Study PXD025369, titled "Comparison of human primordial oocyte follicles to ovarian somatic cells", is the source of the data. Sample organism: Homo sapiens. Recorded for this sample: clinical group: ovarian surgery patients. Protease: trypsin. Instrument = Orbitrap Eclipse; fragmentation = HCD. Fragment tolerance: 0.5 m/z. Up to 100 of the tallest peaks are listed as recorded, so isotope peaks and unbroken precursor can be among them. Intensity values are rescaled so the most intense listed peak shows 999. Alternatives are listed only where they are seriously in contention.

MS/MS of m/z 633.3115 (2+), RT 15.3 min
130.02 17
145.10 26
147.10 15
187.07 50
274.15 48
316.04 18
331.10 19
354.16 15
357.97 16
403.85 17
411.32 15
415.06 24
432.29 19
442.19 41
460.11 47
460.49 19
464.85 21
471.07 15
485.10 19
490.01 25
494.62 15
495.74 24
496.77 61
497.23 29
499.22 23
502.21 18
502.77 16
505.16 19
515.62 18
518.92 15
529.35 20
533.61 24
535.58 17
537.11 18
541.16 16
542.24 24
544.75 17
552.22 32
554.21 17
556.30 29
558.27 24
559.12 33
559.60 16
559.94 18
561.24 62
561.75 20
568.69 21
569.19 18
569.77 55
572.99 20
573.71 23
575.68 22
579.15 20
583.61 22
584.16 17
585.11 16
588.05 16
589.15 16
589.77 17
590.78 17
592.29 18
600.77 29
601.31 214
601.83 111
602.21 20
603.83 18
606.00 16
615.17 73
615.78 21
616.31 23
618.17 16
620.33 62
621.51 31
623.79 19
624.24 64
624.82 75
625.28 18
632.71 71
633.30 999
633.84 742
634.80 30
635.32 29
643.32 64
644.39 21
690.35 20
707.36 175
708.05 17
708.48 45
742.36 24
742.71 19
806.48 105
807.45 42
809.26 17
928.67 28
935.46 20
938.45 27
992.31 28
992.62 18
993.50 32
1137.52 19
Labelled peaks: y1-NH3 130.02, b2 145.10, y1 147.10, b3 274.15, b4 331.10, y6++ 354.16, y7++ 403.85, b5-H2O 442.19, b5 460.11, y9++ 496.77, b6-H2O 541.16, b6 559.12, y10++ 561.24, y11++ 589.77, a7 618.17, y5 620.33, y5 isotope 621.51, precursor-H2O++ 624.24, y6-NH3 690.35, y6 707.36, y7 806.48, y7 isotope 807.45, y8 935.46, y9 992.62
ID: SGEGEVSGLM(+15.99)RK - firm
Elemental formula: C50H88N16O20S
Calculated monoisotopic mass: 1264.6082 Da
Mass error: +0.2 ppm
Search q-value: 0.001
Source protein: Transcription intermediary factor 1-beta (TRIM28, Q13263)
Location: 473-484
Taxon: Homo sapiens